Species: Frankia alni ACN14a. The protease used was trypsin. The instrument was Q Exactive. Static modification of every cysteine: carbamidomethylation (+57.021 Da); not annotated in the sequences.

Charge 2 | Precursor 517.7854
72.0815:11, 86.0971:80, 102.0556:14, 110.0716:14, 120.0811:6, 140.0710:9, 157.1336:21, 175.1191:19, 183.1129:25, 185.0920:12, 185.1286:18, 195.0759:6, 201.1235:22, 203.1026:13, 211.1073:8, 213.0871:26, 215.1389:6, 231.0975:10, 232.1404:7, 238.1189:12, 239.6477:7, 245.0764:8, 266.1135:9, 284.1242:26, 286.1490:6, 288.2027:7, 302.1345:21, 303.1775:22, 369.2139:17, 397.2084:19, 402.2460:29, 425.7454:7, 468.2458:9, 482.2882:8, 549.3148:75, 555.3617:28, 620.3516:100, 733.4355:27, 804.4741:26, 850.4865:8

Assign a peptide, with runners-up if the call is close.
ETALAFVAGR (99%)

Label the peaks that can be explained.
175.1191: y1; 232.1404: y2; 303.1775: y3; 402.2460: y4; 549.3148: y5; 620.3516: y6; 733.4355: y7; 804.4741: y8; 231.0975: b2; 302.1345: b3; 286.1490: y3-NH3; 213.0871: b2-H2O; 284.1242: b3-H2O; 397.2084: b4-H2O; 468.2458: b5-H2O; 102.0556: a1; 203.1026: a2; 157.1336: int AL-CO; 185.1286: int AL; 72.0815: Imm-V; 86.0971: Imm-L/I; 120.0811: Imm-F